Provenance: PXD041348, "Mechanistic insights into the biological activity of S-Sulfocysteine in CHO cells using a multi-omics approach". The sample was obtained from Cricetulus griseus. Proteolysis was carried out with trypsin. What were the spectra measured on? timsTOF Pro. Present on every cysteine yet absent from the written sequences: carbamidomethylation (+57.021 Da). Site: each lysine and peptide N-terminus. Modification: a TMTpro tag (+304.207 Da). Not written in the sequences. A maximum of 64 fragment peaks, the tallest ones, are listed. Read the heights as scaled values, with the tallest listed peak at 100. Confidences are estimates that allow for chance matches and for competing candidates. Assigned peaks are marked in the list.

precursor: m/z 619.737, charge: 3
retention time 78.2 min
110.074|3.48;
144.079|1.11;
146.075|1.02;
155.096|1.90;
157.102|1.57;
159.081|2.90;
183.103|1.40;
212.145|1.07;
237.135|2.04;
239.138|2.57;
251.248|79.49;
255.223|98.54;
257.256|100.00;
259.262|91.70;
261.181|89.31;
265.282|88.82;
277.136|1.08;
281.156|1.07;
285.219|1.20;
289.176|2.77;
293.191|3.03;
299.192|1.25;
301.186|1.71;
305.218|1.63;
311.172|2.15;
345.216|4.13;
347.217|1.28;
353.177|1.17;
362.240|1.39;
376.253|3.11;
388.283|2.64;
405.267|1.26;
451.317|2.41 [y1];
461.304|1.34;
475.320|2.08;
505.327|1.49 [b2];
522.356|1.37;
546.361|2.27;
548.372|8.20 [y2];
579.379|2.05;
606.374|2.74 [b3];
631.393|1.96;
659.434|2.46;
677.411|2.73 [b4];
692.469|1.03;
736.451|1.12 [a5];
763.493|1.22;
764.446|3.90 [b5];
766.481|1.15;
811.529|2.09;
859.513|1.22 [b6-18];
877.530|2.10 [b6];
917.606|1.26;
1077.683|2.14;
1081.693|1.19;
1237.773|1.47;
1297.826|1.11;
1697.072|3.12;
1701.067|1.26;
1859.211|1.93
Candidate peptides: {"TVTASIKPK": "90%"}
Modifications: only the fixed ones | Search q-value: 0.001 | Order not fixed by the main ion series: T1-V2